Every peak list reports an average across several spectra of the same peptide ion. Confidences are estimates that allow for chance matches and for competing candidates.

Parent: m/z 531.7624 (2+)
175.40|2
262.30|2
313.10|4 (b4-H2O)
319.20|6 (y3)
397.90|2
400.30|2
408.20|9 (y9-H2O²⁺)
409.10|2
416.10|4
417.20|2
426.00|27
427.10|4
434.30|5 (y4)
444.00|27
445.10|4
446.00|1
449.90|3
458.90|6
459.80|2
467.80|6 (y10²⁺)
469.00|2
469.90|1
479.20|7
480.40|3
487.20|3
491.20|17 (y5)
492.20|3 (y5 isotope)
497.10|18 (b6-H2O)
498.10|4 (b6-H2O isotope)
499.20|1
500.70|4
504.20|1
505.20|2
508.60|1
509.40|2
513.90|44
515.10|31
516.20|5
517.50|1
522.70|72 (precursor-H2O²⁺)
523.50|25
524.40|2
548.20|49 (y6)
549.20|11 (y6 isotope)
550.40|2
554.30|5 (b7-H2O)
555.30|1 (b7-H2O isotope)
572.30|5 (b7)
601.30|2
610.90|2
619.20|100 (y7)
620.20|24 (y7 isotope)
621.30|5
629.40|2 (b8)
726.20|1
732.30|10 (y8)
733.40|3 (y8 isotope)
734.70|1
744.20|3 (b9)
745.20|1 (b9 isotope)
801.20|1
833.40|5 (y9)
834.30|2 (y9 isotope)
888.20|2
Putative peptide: GATTIAGGDGSR
Probability: 99%
Formula: C41H71N15O18
Theoretical neutral mass: 1061.5102 Da
Bonds covered: 8 of 11

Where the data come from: The sample under study is from Escherichia coli. Fragmentation by CID. Fragment masses are of low resolution, good to about 0.5 m/z.